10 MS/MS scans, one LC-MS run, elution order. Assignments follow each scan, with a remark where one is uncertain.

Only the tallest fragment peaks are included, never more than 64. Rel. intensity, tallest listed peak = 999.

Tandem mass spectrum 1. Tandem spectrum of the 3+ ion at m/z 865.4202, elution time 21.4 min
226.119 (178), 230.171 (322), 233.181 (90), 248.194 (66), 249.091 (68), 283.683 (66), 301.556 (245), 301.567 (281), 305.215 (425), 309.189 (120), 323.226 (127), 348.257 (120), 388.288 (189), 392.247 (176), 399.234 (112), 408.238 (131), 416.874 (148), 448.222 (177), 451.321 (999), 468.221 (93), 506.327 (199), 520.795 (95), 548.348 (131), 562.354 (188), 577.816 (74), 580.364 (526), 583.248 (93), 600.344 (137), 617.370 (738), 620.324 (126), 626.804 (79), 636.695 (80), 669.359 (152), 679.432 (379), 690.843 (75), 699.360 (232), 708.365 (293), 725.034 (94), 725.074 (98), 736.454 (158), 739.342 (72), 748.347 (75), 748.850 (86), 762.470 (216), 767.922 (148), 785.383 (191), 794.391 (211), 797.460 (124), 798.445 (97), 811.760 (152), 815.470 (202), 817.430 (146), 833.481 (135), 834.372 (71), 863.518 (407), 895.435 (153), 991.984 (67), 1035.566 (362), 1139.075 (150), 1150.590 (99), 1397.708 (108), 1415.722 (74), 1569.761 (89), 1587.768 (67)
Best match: (tmtpro)-SRS(ph)PTPQNQDGDTM(ox)VEK(tmtpro) [0.98]
Mods: a TMTpro tag on the N-terminus, phosphorylation on S3, oxidation on M14 and a TMTpro tag on K17
Precursor mass error: +1.8 ppm
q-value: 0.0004
Peaks accounted for:
226.119 178 internal PQ
230.171 322 n/a
233.181 90 n/a
248.194 66 n/a
249.091 68 internal TM(ox)
283.683 66 n/a
301.556 245 n/a
301.567 281 n/a
305.215 425 intact tag
309.189 120 b3-H3PO4^2+
323.226 127 n/a
348.257 120 n/a
388.288 189 n/a
392.247 176 b1
399.234 112 n/a
408.238 131 b5-H3PO4^2+
416.874 148 n/a
448.222 177 b5-H2O^2+
451.321 999 y1
468.221 93 internal PQNQ
506.327 199 n/a
520.795 95 b7-H3PO4^2+
548.348 131 b2
562.354 188 y2-H2O
577.816 74 b8-H3PO4^2+
580.364 526 y2
583.248 93 internal PQNQD
600.344 137 n/a
617.370 738 b3-H3PO4
620.324 126 n/a
626.804 79 b8^2+
636.695 80 n/a
669.359 152 n/a
679.432 379 y3
690.843 75 n/a
699.360 232 b10-H3PO4^2+
708.365 293 n/a
725.034 94 n/a
725.074 98 n/a
736.454 158 n/a
739.342 72 b10-H2O^2+
748.347 75 b10^2+
748.850 86 b10^2+ isotope
762.470 216 y4-CH4SO
767.922 148 n/a
785.383 191 b12-H3PO4^2+
794.391 211 b4-H2O
797.460 124 n/a
798.445 97 n/a
811.760 152 n/a
815.470 202 b5-H3PO4
817.430 146 n/a
833.481 135 n/a
834.372 71 b12^2+
863.518 407 y5-CH4SO
895.435 153 b5-H2O
991.984 67 n/a
1035.566 362 y7-CH4SO
1139.075 150 n/a
1150.590 99 y8-CH4SO
1397.708 108 b10-H3PO4
1415.722 74 n/a
1569.761 89 b12-H3PO4
1587.768 67 n/a

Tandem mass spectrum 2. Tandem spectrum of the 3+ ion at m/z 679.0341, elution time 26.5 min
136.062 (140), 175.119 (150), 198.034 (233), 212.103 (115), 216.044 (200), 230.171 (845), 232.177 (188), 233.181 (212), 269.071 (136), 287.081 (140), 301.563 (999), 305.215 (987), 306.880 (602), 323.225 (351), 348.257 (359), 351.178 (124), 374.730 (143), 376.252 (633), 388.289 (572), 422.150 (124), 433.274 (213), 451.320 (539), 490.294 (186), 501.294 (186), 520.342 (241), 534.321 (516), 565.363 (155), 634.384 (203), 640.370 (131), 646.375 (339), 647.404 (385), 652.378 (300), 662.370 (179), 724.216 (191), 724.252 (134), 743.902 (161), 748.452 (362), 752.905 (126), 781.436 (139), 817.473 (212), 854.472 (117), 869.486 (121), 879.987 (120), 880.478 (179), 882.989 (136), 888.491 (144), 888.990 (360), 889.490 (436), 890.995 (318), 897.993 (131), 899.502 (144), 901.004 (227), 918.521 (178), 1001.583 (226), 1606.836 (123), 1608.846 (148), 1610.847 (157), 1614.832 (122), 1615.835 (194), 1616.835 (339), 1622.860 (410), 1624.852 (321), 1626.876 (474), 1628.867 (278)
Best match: (tmtpro)-AGTITSTPNRNS(ph)K(tmtpro) [0.99]
Mods: a TMTpro tag on the N-terminus, phosphorylation on S12 and a TMTpro tag on K13
Precursor mass error: +2.4 ppm
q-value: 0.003
Peaks accounted for:
136.062 140 n/a
175.119 150 n/a
198.034 233 n/a
212.103 115 n/a
216.044 200 n/a
230.171 845 n/a
232.177 188 n/a
233.181 212 n/a
269.071 136 n/a
287.081 140 n/a
301.563 999 n/a
305.215 987 intact tag
306.880 602 n/a
323.225 351 n/a
348.257 359 a1
351.178 124 n/a
374.730 143 n/a
376.252 633 b1
388.289 572 n/a
422.150 124 n/a
433.274 213 b2
451.320 539 y1
490.294 186 n/a
501.294 186 y6-H3PO4^2+
520.342 241 y2-H3PO4
534.321 516 b3
565.363 155 n/a
634.384 203 y3-H3PO4
640.370 131 n/a
646.375 339 precursor-H3PO4^3+
647.404 385 b4
652.378 300 n/a
662.370 179 n/a
724.216 191 n/a
724.252 134 n/a
743.902 161 b12-H3PO4^2+
748.452 362 b5
752.905 126 n/a
781.436 139 y12-H3PO4^2+
817.473 212 b6-H2O
854.472 117 n/a
869.486 121 n/a
879.987 120 n/a
880.478 179 n/a
882.989 136 n/a
888.491 144 n/a
888.990 360 n/a
889.490 436 n/a
890.995 318 n/a
897.993 131 n/a
899.502 144 n/a
901.004 227 n/a
918.521 178 b7-H2O
1001.583 226 y6-H3PO4
1606.836 123 n/a
1608.846 148 n/a
1610.847 157 n/a
1614.832 122 n/a
1615.835 194 n/a
1616.835 339 n/a
1622.860 410 n/a
1624.852 321 n/a
1626.876 474 n/a
1628.867 278 n/a

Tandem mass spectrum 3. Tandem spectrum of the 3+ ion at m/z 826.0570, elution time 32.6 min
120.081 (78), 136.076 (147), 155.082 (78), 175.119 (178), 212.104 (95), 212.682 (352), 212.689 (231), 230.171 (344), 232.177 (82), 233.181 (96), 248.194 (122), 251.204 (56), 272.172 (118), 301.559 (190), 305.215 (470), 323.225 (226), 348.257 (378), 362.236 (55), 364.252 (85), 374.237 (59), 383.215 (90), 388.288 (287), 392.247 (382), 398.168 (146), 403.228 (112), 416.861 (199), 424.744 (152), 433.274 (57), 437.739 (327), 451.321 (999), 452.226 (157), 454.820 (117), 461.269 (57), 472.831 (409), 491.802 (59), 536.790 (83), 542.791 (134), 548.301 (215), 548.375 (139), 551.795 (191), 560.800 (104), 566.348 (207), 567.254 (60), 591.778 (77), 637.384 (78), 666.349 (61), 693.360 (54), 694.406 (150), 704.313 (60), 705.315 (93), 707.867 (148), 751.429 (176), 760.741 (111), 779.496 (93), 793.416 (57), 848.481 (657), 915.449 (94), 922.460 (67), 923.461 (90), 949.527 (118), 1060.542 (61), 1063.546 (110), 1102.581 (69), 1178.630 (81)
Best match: (tmtpro)-SSS(ph)TRSIDT(ph)QTPGGADK(tmtpro) [0.35]; or (tmtpro)-SS(ph)STRSIDT(ph)QTPGGADK(tmtpro) [0.15]; or (tmtpro)-SSST(ph)RSIDT(ph)QTPGGADK(tmtpro) [0.10]; or (tmtpro)-SSS(ph)TRS(ph)IDTQTPGGADK(tmtpro) [0.10]; or anything else [0.30]
Too few site-determining ions to place the modification firmly.
Peaks accounted for (best match):
120.081 78 n/a
136.076 147 n/a
155.082 78 n/a
175.119 178 n/a
212.104 95 internal PGG
212.682 352 n/a
212.689 231 n/a
230.171 344 n/a
232.177 82 n/a
233.181 96 n/a
248.194 122 n/a
251.204 56 n/a
272.172 118 n/a
301.559 190 n/a
305.215 470 intact tag
323.225 226 n/a
348.257 378 n/a
362.236 55 n/a
364.252 85 a1
374.237 59 n/a
383.215 90 n/a
388.288 287 n/a
392.247 382 b1
398.168 146 internal PGGAD
403.228 112 b5-H3PO4^2+
416.861 199 n/a
424.744 152 y6^2+
433.274 57 n/a
437.739 327 n/a
451.321 999 y1
452.226 157 n/a
454.820 117 n/a
461.269 57 b2-H2O
472.831 409 n/a
491.802 59 n/a
536.790 83 n/a
542.791 134 n/a
548.301 215 b3-H3PO4
548.375 139 n/a
551.795 191 n/a
560.800 104 b8-H3PO4^2+
566.348 207 y2
567.254 60 n/a
591.778 77 n/a
637.384 78 y3
666.349 61 n/a
693.360 54 n/a
694.406 150 y4
704.313 60 n/a
705.315 93 n/a
707.867 148 n/a
751.429 176 y5
760.741 111 n/a
779.496 93 n/a
793.416 57 n/a
848.481 657 y6
915.449 94 n/a
922.460 67 n/a
923.461 90 n/a
949.527 118 y7
1060.542 61 n/a
1063.546 110 n/a
1102.581 69 n/a
1178.630 81 n/a

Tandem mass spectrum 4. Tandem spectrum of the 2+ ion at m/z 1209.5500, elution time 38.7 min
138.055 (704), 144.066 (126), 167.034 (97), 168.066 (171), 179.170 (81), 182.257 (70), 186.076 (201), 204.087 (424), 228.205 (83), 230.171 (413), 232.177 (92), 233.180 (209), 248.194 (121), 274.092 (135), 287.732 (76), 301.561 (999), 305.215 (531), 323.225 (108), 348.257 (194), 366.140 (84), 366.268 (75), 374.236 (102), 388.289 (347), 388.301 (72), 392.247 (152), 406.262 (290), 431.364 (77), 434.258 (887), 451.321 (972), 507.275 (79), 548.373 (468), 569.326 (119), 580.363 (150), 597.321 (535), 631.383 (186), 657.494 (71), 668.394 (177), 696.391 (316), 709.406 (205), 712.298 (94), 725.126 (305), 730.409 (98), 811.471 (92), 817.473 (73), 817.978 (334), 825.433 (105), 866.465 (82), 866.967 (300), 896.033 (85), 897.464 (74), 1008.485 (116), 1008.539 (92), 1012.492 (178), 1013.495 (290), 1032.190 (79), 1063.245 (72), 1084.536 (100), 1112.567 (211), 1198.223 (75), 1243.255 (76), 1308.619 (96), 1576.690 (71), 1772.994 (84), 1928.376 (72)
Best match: (tmtpro)-EYVSNDATQS(ph)DDEEK(tmtpro) [0.80]; or (tmtpro)-EYVSNDAT(ph)QSDDEEK(tmtpro) [0.15]
Too few site-determining ions to place the modification firmly.
Peaks accounted for (best match):
138.055 704 n/a
144.066 126 n/a
167.034 97 n/a
168.066 171 n/a
179.170 81 n/a
182.257 70 n/a
186.076 201 n/a
204.087 424 n/a
228.205 83 n/a
230.171 413 n/a
232.177 92 n/a
233.180 209 n/a
248.194 121 n/a
274.092 135 n/a
287.732 76 n/a
301.561 999 n/a
305.215 531 intact tag
323.225 108 n/a
348.257 194 n/a
366.140 84 n/a
366.268 75 n/a
374.236 102 n/a
388.289 347 n/a
388.301 72 n/a
392.247 152 n/a
406.262 290 a1
431.364 77 n/a
434.258 887 b1
451.321 972 y1
507.275 79 n/a
548.373 468 n/a
569.326 119 a2
580.363 150 y2
597.321 535 b2
631.383 186 n/a
657.494 71 n/a
668.394 177 a3
696.391 316 b3
709.406 205 y3
712.298 94 n/a
725.126 305 n/a
730.409 98 n/a
811.471 92 n/a
817.473 73 n/a
817.978 334 n/a
825.433 105 n/a
866.465 82 n/a
866.967 300 n/a
896.033 85 n/a
897.464 74 b5
1008.485 116 y6-H3PO4
1008.539 92 n/a
1012.492 178 b6
1013.495 290 n/a
1032.190 79 n/a
1063.245 72 n/a
1084.536 100 n/a
1112.567 211 n/a
1198.223 75 n/a
1243.255 76 n/a
1308.619 96 y9-H3PO4
1576.690 71 n/a
1772.994 84 n/a
1928.376 72 n/a

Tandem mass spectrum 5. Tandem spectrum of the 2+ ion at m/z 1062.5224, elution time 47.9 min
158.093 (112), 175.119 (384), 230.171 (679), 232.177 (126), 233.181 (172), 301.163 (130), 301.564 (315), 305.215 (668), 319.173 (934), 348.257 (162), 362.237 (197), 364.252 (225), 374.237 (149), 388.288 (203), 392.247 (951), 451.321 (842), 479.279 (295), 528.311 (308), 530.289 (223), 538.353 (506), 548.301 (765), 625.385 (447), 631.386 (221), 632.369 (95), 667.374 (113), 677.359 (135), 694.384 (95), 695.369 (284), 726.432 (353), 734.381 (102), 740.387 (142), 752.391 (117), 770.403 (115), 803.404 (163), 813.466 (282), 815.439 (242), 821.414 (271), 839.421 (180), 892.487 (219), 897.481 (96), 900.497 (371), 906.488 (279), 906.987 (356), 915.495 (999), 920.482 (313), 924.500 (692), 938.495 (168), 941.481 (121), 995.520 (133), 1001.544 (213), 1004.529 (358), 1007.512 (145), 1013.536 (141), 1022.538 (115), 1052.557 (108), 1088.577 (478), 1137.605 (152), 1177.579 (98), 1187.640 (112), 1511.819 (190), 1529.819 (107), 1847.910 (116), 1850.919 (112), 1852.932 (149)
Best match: (tmtpro)-SSS(ph)FGSVSTSSTSSK(tmtpro) [0.50]; or (tmtpro)-SSSFGS(ph)VSTSSTSSK(tmtpro) [0.50]
Too few site-determining ions to place the modification firmly.
Peaks accounted for (best match):
158.093 112 n/a
175.119 384 n/a
230.171 679 n/a
232.177 126 n/a
233.181 172 n/a
301.163 130 n/a
301.564 315 n/a
305.215 668 intact tag
319.173 934 n/a
348.257 162 n/a
362.237 197 n/a
364.252 225 a1
374.237 149 n/a
388.288 203 n/a
392.247 951 b1
451.321 842 y1
479.279 295 b2
528.311 308 n/a
530.289 223 n/a
538.353 506 y2
548.301 765 b3-H3PO4
625.385 447 y3
631.386 221 n/a
632.369 95 n/a
667.374 113 n/a
677.359 135 n/a
694.384 95 n/a
695.369 284 b4-H3PO4
726.432 353 y4
734.381 102 n/a
740.387 142 n/a
752.391 117 b5-H3PO4
770.403 115 n/a
803.404 163 n/a
813.466 282 y5
815.439 242 n/a
821.414 271 n/a
839.421 180 b6-H3PO4
892.487 219 n/a
897.481 96 n/a
900.497 371 y6
906.488 279 n/a
906.987 356 n/a
915.495 999 n/a
920.482 313 n/a
924.500 692 n/a
938.495 168 b7-H3PO4
941.481 121 n/a
995.520 133 n/a
1001.544 213 y7
1004.529 358 n/a
1007.512 145 n/a
1013.536 141 precursor-H3PO4^2+
1022.538 115 n/a
1052.557 108 n/a
1088.577 478 y8
1137.605 152 n/a
1177.579 98 n/a
1187.640 112 y9
1511.819 190 n/a
1529.819 107 n/a
1847.910 116 n/a
1850.919 112 n/a
1852.932 149 n/a

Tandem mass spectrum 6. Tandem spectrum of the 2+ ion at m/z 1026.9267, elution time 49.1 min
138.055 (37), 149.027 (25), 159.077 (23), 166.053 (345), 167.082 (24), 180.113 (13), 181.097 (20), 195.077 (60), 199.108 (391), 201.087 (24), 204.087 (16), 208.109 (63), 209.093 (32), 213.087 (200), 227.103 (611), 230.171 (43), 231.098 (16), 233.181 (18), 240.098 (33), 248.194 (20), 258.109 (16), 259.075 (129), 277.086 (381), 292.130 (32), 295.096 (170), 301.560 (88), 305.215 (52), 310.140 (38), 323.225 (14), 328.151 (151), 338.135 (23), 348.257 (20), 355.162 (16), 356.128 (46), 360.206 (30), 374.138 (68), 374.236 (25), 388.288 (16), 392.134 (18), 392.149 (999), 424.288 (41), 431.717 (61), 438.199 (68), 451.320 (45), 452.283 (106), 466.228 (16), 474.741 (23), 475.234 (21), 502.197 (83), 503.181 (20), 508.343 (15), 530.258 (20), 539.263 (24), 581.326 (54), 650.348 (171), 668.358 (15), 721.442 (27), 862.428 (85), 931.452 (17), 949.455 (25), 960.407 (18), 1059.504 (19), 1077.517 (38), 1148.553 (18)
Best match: (tmtpro)-FES(ph)PDSQASAEQPEM(ox) [0.98]
Mods: a TMTpro tag on the N-terminus, phosphorylation on S3 and oxidation on M15
Precursor mass error: +1.6 ppm
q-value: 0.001
Peaks accounted for:
138.055 37 n/a
149.027 25 n/a
159.077 23 internal AS
166.053 345 y1
167.082 24 n/a
180.113 13 n/a
181.097 20 n/a
195.077 60 n/a
199.108 391 internal PE-CO
201.087 24 internal AE
204.087 16 n/a
208.109 63 n/a
209.093 32 internal PE-H2O
213.087 200 internal PD
227.103 611 internal PE
230.171 43 n/a
231.098 16 y2-CH4SO
233.181 18 n/a
240.098 33 internal EQ-H2O
248.194 20 n/a
258.109 16 internal EQ
259.075 129 n/a
277.086 381 y2-H2O
292.130 32 n/a
295.096 170 y2
301.560 88 n/a
305.215 52 intact tag
310.140 38 n/a
323.225 14 n/a
328.151 151 y3-CH4SO
338.135 23 n/a
348.257 20 n/a
355.162 16 internal EQP
356.128 46 n/a
360.206 30 n/a
374.138 68 y3-H2O
374.236 25 n/a
388.288 16 n/a
392.134 18 n/a
392.149 999 y3
424.288 41 a1
431.717 61 n/a
438.199 68 n/a
451.320 45 n/a
452.283 106 b1
466.228 16 n/a
474.741 23 n/a
475.234 21 n/a
502.197 83 y4-H2O
503.181 20 y4-NH3
508.343 15 n/a
530.258 20 n/a
539.263 24 n/a
581.326 54 b2
650.348 171 b3-H3PO4
668.358 15 n/a
721.442 27 n/a
862.428 85 b5-H3PO4
931.452 17 n/a
949.455 25 b6-H3PO4
960.407 18 b5
1059.504 19 n/a
1077.517 38 b7-H3PO4
1148.553 18 b8-H3PO4

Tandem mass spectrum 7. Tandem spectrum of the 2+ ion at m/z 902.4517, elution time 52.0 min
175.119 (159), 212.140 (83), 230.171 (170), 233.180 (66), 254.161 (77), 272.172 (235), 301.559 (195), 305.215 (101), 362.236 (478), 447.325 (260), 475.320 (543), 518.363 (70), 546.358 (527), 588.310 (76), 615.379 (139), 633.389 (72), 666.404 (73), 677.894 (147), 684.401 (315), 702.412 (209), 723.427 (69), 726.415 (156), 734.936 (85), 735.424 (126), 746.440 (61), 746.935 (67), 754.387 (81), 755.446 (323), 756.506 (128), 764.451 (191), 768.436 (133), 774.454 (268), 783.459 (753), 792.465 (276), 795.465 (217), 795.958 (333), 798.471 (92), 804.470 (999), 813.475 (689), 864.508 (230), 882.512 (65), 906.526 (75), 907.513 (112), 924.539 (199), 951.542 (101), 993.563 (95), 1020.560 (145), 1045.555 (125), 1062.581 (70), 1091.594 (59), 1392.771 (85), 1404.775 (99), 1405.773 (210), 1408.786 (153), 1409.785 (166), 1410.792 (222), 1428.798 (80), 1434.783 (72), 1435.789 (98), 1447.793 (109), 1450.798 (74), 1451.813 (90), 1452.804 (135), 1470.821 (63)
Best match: (tmtpro)-GLAS(ph)S(ph)PTGGALRPR [0.75]; or (tmtpro)-GLASS(ph)PT(ph)GGALRPR [0.20]
Too few site-determining ions to place the modification firmly.
Peaks accounted for (best match):
175.119 159 y1
212.140 83 n/a
230.171 170 n/a
233.180 66 n/a
254.161 77 y2-H2O
272.172 235 y2
301.559 195 n/a
305.215 101 intact tag
362.236 478 b1
447.325 260 a2
475.320 543 b2
518.363 70 a3
546.358 527 b3
588.310 76 n/a
615.379 139 b4-H3PO4
633.389 72 n/a
666.404 73 n/a
677.894 147 n/a
684.401 315 n/a
702.412 209 n/a
723.427 69 n/a
726.415 156 n/a
734.936 85 n/a
735.424 126 n/a
746.440 61 n/a
746.935 67 n/a
754.387 81 n/a
755.446 323 n/a
756.506 128 n/a
764.451 191 n/a
768.436 133 n/a
774.454 268 n/a
783.459 753 n/a
792.465 276 n/a
795.465 217 n/a
795.958 333 n/a
798.471 92 n/a
804.470 999 n/a
813.475 689 n/a
864.508 230 n/a
882.512 65 n/a
906.526 75 y9-H2O
907.513 112 y9-NH3
924.539 199 y9
951.542 101 n/a
993.563 95 y10-H3PO4
1020.560 145 n/a
1045.555 125 n/a
1062.581 70 n/a
1091.594 59 n/a
1392.771 85 n/a
1404.775 99 n/a
1405.773 210 n/a
1408.786 153 n/a
1409.785 166 n/a
1410.792 222 n/a
1428.798 80 n/a
1434.783 72 n/a
1435.789 98 n/a
1447.793 109 n/a
1450.798 74 n/a
1451.813 90 n/a
1452.804 135 n/a
1470.821 63 n/a

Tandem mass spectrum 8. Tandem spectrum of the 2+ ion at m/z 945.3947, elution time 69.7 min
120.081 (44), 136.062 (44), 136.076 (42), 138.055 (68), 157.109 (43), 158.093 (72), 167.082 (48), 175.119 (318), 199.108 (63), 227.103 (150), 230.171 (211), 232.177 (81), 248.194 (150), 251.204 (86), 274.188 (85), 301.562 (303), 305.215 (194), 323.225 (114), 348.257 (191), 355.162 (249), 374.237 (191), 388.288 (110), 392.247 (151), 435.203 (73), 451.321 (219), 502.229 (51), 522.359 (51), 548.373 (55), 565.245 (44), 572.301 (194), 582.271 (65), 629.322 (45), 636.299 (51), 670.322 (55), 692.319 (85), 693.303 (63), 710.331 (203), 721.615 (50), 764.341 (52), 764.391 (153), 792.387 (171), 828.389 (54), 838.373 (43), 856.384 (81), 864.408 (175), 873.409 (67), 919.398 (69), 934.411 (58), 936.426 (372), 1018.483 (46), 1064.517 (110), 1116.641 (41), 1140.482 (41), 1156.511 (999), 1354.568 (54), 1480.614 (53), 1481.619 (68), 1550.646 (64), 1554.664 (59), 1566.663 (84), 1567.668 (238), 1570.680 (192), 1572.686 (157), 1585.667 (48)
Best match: [+304.2071]-S[+79.9663]M[+15.9949]DGYPEQFC[+58.0055]VR [0.90]
Peaks accounted for:
120.081 44 immonium F
136.062 44 n/a
136.076 42 immonium Y
138.055 68 n/a
157.109 43 y1-H2O
158.093 72 y1-NH3
167.082 48 n/a
175.119 318 y1
199.108 63 n/a
227.103 150 n/a
230.171 211 n/a
232.177 81 n/a
248.194 150 n/a
251.204 86 n/a
274.188 85 y2
301.562 303 n/a
305.215 194 intact tag
323.225 114 n/a
348.257 191 n/a
355.162 249 internal PEQ
374.237 191 n/a
388.288 110 n/a
392.247 151 n/a
435.203 73 y3
451.321 219 n/a
502.229 51 internal PEQF
522.359 51 n/a
548.373 55 n/a
565.245 44 y4-NH3
572.301 194 n/a
582.271 65 y4
629.322 45 n/a
636.299 51 b3-H3PO4
670.322 55 n/a
692.319 85 n/a
693.303 63 y5-NH3
710.331 203 y5
721.615 50 n/a
764.341 52 n/a
764.391 153 n/a
792.387 171 n/a
828.389 54 n/a
838.373 43 n/a
856.384 81 b5-H3PO4
864.408 175 n/a
873.409 67 n/a
919.398 69 y7-NH3
934.411 58 n/a
936.426 372 y7
1018.483 46 n/a
1064.517 110 n/a
1116.641 41 n/a
1140.482 41 n/a
1156.511 999 y9
1354.568 54 y11-CH4SO
1480.614 53 n/a
1481.619 68 n/a
1550.646 64 n/a
1554.664 59 n/a
1566.663 84 n/a
1567.668 238 n/a
1570.680 192 n/a
1572.686 157 n/a
1585.667 48 n/a

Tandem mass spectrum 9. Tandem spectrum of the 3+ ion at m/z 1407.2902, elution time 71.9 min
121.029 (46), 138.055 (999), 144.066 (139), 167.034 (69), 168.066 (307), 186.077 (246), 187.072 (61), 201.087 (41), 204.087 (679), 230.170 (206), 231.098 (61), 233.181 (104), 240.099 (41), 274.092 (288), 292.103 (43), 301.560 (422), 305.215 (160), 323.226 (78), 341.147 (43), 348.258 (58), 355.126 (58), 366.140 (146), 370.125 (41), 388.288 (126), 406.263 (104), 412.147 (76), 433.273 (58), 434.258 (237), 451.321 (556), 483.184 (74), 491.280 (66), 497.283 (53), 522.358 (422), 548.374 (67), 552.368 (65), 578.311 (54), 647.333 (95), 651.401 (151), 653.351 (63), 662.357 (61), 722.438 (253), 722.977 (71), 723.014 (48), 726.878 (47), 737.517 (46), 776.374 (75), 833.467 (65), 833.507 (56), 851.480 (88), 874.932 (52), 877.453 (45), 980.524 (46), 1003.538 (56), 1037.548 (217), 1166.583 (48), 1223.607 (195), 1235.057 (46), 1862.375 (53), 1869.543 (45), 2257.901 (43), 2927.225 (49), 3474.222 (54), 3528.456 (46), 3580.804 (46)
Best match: (tmtpro)-EGSS(ph)EK(tmtpro)DEGEQEEEEGETEAEGEGEEAEAK(tmtpro) [0.95]
Mods: a TMTpro tag on the N-terminus, phosphorylation on S4, a TMTpro tag on K6 and a TMTpro tag on K30
Precursor mass error: +1.3 ppm
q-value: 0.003
Peaks accounted for:
121.029 46 n/a
138.055 999 n/a
144.066 139 n/a
167.034 69 n/a
168.066 307 n/a
186.077 246 n/a
187.072 61 n/a
201.087 41 n/a
204.087 679 n/a
230.170 206 n/a
231.098 61 n/a
233.181 104 n/a
240.099 41 n/a
274.092 288 n/a
292.103 43 n/a
301.560 422 n/a
305.215 160 intact tag
323.226 78 n/a
341.147 43 n/a
348.258 58 n/a
355.126 58 n/a
366.140 146 n/a
370.125 41 n/a
388.288 126 n/a
406.263 104 a1
412.147 76 n/a
433.273 58 n/a
434.258 237 b1
451.321 556 y1
483.184 74 n/a
491.280 66 b2
497.283 53 n/a
522.358 422 y2
548.374 67 n/a
552.368 65 n/a
578.311 54 b3
647.333 95 b4-H3PO4
651.401 151 y3
653.351 63 n/a
662.357 61 b7-H3PO4^2+
722.438 253 y4
722.977 71 n/a
723.014 48 n/a
726.878 47 b8-H3PO4^2+
737.517 46 n/a
776.374 75 b5-H3PO4
833.467 65 y5-H2O
833.507 56 n/a
851.480 88 y5
874.932 52 n/a
877.453 45 n/a
980.524 46 y6
1003.538 56 n/a
1037.548 217 y7
1166.583 48 y8
1223.607 195 y9
1235.057 46 b17-H3PO4^2+
1862.375 53 n/a
1869.543 45 n/a
2257.901 43 n/a
2927.225 49 n/a
3474.222 54 n/a
3528.456 46 n/a
3580.804 46 n/a

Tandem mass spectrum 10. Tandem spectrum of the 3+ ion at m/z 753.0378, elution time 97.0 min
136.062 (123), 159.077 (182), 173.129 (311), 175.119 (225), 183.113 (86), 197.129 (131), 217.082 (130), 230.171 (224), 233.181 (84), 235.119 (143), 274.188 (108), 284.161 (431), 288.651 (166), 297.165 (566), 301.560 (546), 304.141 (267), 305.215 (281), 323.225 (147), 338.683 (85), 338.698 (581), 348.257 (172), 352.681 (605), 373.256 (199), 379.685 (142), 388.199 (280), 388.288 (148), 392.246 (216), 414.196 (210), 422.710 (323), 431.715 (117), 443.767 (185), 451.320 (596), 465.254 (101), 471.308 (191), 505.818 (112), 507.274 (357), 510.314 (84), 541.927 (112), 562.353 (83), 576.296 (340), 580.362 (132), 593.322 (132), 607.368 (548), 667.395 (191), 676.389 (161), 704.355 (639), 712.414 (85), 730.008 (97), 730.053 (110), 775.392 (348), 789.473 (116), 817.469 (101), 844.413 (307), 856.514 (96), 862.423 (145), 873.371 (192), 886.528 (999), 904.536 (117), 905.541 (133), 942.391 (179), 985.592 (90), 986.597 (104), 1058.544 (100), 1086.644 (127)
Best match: (tmtpro)-SDS(ph)QASLTVPLS(ph)PHVVR [0.99]
Mods: a TMTpro tag on the N-terminus, phosphorylation on S3 and phosphorylation on S12
Precursor mass error: +1.7 ppm
Peaks accounted for:
136.062 123 n/a
159.077 182 n/a
173.129 311 n/a
175.119 225 y1
183.113 86 n/a
197.129 131 n/a
217.082 130 n/a
230.171 224 n/a
233.181 84 n/a
235.119 143 n/a
274.188 108 y2
284.161 431 n/a
288.651 166 n/a
297.165 566 n/a
301.560 546 n/a
304.141 267 n/a
305.215 281 intact tag
323.225 147 n/a
338.683 85 n/a
338.698 581 y6-H3PO4^2+
348.257 172 n/a
352.681 605 n/a
373.256 199 y3
379.685 142 n/a
388.199 280 n/a
388.288 148 n/a
392.246 216 b1
414.196 210 n/a
422.710 323 n/a
431.715 117 n/a
443.767 185 y8-H3PO4^2+
451.320 596 n/a
465.254 101 n/a
471.308 191 n/a
505.818 112 n/a
507.274 357 b2
510.314 84 y4
541.927 112 n/a
562.353 83 n/a
576.296 340 b3-H3PO4
580.362 132 n/a
593.322 132 n/a
607.368 548 y5
667.395 191 n/a
676.389 161 y6-H3PO4
704.355 639 b4-H3PO4
712.414 85 n/a
730.008 97 n/a
730.053 110 n/a
775.392 348 b5-H3PO4
789.473 116 y7-H3PO4
817.469 101 n/a
844.413 307 n/a
856.514 96 n/a
862.423 145 b6-H3PO4
873.371 192 b5
886.528 999 y8-H3PO4
904.536 117 n/a
905.541 133 n/a
942.391 179 b6-H2O
985.592 90 y9-H3PO4
986.597 104 y9-H3PO4 isotope
1058.544 100 n/a
1086.644 127 y10-H3PO4

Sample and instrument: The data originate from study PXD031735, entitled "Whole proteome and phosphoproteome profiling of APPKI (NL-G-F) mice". The sample derives from Mus musculus. Experimental condition: material: brain. The peptides result from digestion with trypsin. Tandem mass spectra were obtained on Q Exactive HF by means of HCD fragmentation.